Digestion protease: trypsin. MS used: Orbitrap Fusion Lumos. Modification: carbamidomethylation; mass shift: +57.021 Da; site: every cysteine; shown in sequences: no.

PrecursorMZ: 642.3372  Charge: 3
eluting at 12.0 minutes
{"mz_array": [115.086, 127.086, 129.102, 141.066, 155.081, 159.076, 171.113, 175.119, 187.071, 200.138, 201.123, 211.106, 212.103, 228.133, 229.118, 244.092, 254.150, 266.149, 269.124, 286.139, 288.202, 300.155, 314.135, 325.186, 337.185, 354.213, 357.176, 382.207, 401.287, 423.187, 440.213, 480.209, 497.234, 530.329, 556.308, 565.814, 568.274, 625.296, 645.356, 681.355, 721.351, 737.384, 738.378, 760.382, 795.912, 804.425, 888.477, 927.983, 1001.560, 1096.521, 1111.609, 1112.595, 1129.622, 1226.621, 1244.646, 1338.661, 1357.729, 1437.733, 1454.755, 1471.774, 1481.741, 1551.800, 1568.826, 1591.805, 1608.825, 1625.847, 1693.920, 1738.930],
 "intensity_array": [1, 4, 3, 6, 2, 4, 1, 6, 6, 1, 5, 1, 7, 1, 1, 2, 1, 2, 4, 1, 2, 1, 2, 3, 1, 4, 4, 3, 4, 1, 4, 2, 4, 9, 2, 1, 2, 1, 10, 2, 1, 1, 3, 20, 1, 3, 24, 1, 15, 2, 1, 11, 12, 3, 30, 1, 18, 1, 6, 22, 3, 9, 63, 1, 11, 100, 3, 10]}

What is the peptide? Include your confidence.
1) ADIGPNLDQLKDDEILR, high

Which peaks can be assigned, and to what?
175.119 [y1]; 288.202 [y2]; 401.287 [y3]; 530.329 [y4]; 645.356 [y5]; 760.382 [y6]; 888.477 [y7]; 1001.560 [y8]; 1129.622 [y9]; 1244.646 [y10]; 1357.729 [y11]; 1471.774 [y12]; 1568.826 [y13]; 1625.847 [y14]; 1738.930 [y15]; 187.071 [b2]; 300.155 [b3]; 357.176 [b4]; 568.274 [b6]; 681.355 [b7]; 1111.609 [y9-H2O]; 1112.595 [y9-NH3]; 556.308 [y9-H2O++]; 1454.755 [y12-NH3]; 1551.800 [y13-NH3]; 1608.825 [y14-NH3]; 804.425 [y14-H2O++]; 159.076 [a2]; 127.086 [int(GP-CO)]; 155.081 [int(GP)]; 171.113 [int(IG)]; 200.138 [int(NL-CO)]; 201.123 [int(DI-CO)]; 212.103 [int(PN)]; 228.133 [int(NL)]; 229.118 [int(DI)]; 244.092 [int(DQ)]; 269.124 [int(GPN)]; 286.139 [int(DIG)]; 325.186 [int(PNL)]; 382.207 [int(IGPN)]; 440.213 [int(PNLD)]

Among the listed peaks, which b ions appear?
b2, b3, b4, b6 and b7.

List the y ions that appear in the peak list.
y1, y2, y3, y4, y5, y6, y7, y8, y9, y10, y11, y12, y13, y14 and y15.

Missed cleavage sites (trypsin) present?
Yes, 1: after K11.

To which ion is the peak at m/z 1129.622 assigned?
The peak at m/z 1129.622 comes from y9, that is, the last 9 residues (QLKDDEILR), charge 1+.